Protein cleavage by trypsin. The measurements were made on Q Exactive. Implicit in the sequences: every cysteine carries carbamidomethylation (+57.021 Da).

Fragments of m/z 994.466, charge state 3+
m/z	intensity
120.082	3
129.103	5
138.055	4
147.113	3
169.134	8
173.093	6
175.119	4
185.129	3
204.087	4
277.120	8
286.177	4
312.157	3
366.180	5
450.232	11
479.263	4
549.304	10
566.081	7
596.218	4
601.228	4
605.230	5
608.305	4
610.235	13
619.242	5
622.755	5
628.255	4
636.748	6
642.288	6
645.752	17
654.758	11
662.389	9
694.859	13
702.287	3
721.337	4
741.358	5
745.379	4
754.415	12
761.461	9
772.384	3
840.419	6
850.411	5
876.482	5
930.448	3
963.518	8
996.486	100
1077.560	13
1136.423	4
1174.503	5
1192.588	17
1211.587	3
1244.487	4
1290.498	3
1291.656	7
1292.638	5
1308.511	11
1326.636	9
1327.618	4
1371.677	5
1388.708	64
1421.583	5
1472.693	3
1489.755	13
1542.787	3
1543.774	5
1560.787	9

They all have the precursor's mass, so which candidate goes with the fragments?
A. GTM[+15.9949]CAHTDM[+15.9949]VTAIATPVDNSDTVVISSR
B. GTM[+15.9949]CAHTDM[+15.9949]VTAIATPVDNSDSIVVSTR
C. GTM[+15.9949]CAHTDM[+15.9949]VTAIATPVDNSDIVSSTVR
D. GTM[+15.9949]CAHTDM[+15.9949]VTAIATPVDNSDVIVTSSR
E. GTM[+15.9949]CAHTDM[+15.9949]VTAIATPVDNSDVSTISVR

D

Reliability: 99%
What each peak is:
173.093 int TA
175.119 y1
185.129 int AI
286.177 int TAI
312.157 int PVD
450.232 y4
549.304 y5
610.235 b11-H2O^2
619.242 b11^2
645.752 b12-H2O^2
654.758 b12^2
662.389 y6
694.859 y13^2
702.287 b13-H2O^2
745.379 y14^2
761.461 y7
772.384 y15-NH3^2
876.482 y8
963.518 y9
1077.560 y10
1136.423 b10
1192.588 y11
1290.498 b12-H2O
1291.656 y12
1308.511 b12
1371.677 y13-NH3
1388.708 y13
1421.583 b13
1489.755 y14
1542.787 y15-H2O
1543.774 y15-NH3
1560.787 y15